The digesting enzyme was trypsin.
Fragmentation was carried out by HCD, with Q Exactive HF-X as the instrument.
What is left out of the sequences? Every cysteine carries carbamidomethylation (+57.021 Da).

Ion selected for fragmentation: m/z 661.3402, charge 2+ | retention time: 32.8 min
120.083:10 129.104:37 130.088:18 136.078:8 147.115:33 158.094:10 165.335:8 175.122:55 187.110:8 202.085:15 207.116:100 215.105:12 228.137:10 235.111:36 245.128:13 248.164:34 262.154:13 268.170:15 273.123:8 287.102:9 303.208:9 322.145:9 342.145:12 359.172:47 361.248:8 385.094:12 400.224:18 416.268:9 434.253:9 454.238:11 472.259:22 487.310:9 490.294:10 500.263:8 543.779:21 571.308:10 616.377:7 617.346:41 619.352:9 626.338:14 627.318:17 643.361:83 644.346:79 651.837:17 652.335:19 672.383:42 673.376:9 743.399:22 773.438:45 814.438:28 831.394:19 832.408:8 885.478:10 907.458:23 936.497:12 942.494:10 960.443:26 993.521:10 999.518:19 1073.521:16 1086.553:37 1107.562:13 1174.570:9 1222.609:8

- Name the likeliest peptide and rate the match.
  VDGGGYTGQAGAIR
P(correct): 0.99

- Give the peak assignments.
  175.122: y1, 773.438: y8, 672.383: y7, 652.335: precursor-H2O++, 1107.562: y12, 215.105: b2, 936.497: y9, 993.521: y10, 158.094: y1-NH3, 416.268: y4, 487.310: y5, 1222.609: y13, 136.078: Imm-Y, 187.110: a2

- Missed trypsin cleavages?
  None were missed.

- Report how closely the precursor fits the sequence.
  The deviation from the calculated m/z of 661.3284 is +17.9 ppm.

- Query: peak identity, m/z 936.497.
  The ion observed at m/z 936.497 is y9. It represents the last 9 residues (YTGQAGAIR), charge 1+.

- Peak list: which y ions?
  y1, y4, y5, y7, y8, y9, y10, y12 and y13.